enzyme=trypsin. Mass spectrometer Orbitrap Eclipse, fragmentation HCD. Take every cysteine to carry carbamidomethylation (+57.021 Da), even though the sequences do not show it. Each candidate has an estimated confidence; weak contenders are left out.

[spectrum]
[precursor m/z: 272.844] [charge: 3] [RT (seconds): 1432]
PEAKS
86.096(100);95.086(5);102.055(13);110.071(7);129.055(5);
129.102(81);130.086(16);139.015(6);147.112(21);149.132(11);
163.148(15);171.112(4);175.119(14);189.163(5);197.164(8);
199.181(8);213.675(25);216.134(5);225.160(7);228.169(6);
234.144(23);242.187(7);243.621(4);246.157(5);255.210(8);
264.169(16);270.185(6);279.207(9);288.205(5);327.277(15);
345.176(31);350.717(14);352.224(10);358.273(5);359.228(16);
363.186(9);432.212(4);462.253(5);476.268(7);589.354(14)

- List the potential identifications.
  VKLIESK
Confidence: 99%
Alternatives: none found

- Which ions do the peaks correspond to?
  * 147.11 = y1
* 234.14 = y2
* 363.19 = y3
* 476.27 = y4
* 589.35 = y5
* 359.23 = y6++
* 228.17 = b2
* 129.10 = y1-H2O
* 130.09 = y1-NH3
* 216.13 = y2-H2O
* 345.18 = y3-H2O
* 350.72 = y6-NH3++
* 242.19 = KL internal
* 86.10 = L/I immonium
* 102.06 = E immonium